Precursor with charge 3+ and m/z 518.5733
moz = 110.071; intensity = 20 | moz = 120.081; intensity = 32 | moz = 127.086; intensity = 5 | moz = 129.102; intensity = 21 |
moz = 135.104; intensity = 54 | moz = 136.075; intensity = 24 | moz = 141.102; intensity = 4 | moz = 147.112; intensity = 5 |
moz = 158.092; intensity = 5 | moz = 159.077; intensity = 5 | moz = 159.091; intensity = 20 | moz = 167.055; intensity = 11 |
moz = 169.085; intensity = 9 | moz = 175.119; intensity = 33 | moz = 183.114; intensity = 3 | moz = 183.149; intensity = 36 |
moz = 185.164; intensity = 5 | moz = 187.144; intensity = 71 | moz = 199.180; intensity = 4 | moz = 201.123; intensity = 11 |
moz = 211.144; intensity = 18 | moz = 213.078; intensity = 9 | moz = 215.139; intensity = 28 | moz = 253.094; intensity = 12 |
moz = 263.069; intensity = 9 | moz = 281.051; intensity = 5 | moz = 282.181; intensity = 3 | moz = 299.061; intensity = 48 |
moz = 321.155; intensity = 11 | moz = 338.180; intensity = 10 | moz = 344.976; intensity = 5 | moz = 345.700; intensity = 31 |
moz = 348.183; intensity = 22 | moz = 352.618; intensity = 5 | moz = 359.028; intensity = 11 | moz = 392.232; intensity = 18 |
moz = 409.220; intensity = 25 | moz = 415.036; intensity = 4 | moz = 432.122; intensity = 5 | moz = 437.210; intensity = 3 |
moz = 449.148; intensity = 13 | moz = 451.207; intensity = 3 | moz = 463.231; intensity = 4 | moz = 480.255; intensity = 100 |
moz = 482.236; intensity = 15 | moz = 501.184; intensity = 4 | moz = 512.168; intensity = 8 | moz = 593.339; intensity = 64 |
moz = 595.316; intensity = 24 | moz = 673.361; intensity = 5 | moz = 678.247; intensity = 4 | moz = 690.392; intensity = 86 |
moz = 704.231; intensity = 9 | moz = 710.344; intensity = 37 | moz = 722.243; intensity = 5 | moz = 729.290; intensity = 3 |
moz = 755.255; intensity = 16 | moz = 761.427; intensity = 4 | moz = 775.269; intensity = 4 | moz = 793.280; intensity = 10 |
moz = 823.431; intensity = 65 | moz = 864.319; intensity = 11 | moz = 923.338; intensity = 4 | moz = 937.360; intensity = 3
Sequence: ADWM[+15.9949]DSAAPLAAYR
Confidence: 99%
Modified residues: oxidation on M4
Calculated mass: 1552.6980 Da
Bonds covered: 8 of 13
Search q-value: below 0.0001
From protein: Peroxisomal acyl-coenzyme A oxidase 3 (Acox3, Q9EPL9)
Protein positions: 506-519
Protein's organism: Mus musculus
Order not shown by the fragments: A1-S6
Fragment ions:
136.08 Imm-Y
158.09 y(1)-NH3
159.08 a(2)
159.09 Imm-W
175.12 y(1)
183.15 internal-PL-CO
211.14 internal-PL
263.07 internal-M[+15.9949]D
282.18 internal-APL
321.16 y(2)-NH3
338.18 y(2)
345.70 y(6)^2
409.22 y(3)
449.15 internal-DWM[+15.9949]
463.23 y(4)-NH3
480.26 y(4)
593.34 y(5)
673.36 y(6)-NH3
690.39 y(6)
704.23 b(6)-H2O
722.24 b(6)
761.43 y(7)
775.27 b(7)-H2O
793.28 b(7)
864.32 b(8)
Probable co-eluting peptide: TLLDISGYR (2+, m/z 519.28): b(2) 215.14, y(4) 482.24, y(5) 595.32, y(6) 710.34, y(7) 823.43

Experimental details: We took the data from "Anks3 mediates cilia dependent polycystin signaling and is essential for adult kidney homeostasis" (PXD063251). Species sampled: Mus musculus. enzyme=trypsin. Acquisition was done on Q Exactive Plus.